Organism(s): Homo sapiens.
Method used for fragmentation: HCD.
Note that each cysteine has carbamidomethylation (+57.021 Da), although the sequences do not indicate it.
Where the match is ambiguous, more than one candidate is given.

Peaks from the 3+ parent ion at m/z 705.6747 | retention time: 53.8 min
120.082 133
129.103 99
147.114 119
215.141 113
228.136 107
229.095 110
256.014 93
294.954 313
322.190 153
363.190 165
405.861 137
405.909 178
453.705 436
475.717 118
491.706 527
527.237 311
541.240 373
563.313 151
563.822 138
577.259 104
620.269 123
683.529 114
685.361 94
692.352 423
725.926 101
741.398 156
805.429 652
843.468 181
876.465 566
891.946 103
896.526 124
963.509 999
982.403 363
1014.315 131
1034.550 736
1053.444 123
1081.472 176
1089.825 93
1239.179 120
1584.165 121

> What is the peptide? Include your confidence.
[Gln->pyro-Glu]-QSHKEEEMVASALETVSEK
Match confidence: almost certain, 99%

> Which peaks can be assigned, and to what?
129.103,y1-H2O
147.114,y1
363.190,y3
491.706,b8²⁺
541.240,b9²⁺
563.313,y5
620.269,b11²⁺
692.352,y6
805.429,y7
876.465,y8
963.509,y9
982.403,b8
1034.550,y10
1081.472,b9

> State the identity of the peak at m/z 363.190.
Assignment for m/z 363.190: y3, i.e. the last 3 residues (SEK), charge 1+.

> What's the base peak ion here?
The annotation at m/z 963.509 is y9, which stands for the last 9 residues (SALETVSEK), charge 1+.

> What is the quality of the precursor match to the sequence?
The m/z should be 705.6685 in theory, so the error is +8.7 ppm.